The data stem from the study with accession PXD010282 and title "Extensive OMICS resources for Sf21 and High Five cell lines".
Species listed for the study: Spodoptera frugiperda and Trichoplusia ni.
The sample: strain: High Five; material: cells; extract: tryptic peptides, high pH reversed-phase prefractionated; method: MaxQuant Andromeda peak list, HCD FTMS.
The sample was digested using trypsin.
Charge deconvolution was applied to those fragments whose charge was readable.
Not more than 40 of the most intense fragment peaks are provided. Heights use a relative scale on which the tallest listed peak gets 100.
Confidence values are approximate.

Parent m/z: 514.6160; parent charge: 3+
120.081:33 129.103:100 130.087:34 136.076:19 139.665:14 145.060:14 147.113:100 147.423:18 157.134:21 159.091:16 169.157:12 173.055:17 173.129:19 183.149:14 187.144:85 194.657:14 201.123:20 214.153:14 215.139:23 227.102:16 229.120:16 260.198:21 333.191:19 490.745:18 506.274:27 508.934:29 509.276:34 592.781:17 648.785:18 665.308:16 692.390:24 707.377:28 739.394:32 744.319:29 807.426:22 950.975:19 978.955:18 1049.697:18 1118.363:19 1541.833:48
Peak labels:
m/z 147.11: y1+
m/z 260.20: y2+
m/z 807.43: y7+
m/z 707.38: y12++
m/z 129.10: y1-H2O+
m/z 130.09: y1-NH3+
m/z 227.10: b2-NH3+
m/z 490.75: b8-NH3++
m/z 1541.83: prec+
m/z 120.08: immonium F
Top candidate: KDLLQHDFEGVLK
Probability: 0.90
Alternative assignments: none
Mods: none
Calculated monoisotopic mass: 1540.8249 Da
Precursor error: +0.8 ppm
Bond coverage: 4 of 12
Measured neutral mass: 1540.826 Da